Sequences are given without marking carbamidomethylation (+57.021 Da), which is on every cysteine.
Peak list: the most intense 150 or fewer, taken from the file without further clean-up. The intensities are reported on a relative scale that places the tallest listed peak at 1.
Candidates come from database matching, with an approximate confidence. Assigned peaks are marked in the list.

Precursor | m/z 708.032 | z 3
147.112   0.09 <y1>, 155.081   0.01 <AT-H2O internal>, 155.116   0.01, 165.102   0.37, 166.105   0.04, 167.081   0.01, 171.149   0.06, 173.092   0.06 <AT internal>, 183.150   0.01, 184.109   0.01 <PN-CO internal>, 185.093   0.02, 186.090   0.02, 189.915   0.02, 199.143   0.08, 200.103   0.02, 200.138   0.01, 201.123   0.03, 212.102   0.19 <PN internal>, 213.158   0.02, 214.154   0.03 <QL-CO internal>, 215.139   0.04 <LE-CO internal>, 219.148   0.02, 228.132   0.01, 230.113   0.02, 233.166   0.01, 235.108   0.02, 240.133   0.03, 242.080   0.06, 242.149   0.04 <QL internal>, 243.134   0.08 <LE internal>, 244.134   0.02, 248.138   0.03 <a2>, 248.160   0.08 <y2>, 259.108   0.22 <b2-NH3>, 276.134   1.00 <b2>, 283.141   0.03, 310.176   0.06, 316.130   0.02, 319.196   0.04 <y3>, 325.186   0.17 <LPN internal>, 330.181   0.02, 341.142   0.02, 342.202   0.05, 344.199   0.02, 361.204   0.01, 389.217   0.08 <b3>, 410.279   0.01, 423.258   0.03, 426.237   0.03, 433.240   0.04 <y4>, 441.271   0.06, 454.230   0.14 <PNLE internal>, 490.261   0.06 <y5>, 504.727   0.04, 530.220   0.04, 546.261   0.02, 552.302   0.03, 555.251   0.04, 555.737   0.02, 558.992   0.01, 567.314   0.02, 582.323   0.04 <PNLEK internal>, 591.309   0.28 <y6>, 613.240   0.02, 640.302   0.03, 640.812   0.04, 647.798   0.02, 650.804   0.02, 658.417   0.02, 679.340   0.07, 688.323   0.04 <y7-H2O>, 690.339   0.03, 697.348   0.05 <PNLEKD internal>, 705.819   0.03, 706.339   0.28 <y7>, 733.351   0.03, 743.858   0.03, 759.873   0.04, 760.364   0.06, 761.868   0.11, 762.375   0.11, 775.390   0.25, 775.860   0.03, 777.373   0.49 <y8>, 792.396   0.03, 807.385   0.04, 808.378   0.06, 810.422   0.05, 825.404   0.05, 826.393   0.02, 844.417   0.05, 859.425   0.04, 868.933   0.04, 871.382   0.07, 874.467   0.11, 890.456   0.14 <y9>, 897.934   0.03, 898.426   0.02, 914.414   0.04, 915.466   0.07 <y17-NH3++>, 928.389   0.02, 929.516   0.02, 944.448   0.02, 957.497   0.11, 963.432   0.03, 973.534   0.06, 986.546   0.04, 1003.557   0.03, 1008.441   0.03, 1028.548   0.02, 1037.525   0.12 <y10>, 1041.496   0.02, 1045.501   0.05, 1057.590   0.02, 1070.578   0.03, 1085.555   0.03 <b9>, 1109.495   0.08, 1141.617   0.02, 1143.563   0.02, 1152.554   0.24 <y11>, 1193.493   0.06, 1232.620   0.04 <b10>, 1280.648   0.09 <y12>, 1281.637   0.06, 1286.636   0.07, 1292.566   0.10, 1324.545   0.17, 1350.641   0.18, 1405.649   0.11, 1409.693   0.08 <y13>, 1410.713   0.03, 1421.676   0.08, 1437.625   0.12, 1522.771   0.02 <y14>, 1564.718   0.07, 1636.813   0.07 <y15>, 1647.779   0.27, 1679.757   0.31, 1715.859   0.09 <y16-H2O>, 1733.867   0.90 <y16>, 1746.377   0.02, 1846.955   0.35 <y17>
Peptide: FQLPNLEKDFLADTGNATK
How sure: very high, 99%
Modifications: none
Chemical formula: C95H148N24O31
Matched intensity: 52%
Protein match: Thioredoxin-related protein-like protein (Fjoh_2780, A5FG66)
Location: 137-155
Protein's organism: Flavobacterium johnsoniae
Precursor neutral mass: 2121.074 Da

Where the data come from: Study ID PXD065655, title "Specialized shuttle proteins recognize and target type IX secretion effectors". Derived from Flavobacterium johnsoniae. Sample conditions: strain: CJ1827 (streptomycin-resistant derivative of ATCC 17061); material: cell lysate; medium: Casitone Yeast Extract (CYE); extract: anti-GFP co-immunoprecipitation after DSSO cross-linking. Proteolysis was carried out with trypsin. Acquired on Q Exactive Plus. These are deconvoluted peaks, so an ion of higher charge, the precursor included, can appear at its 1+ m/z.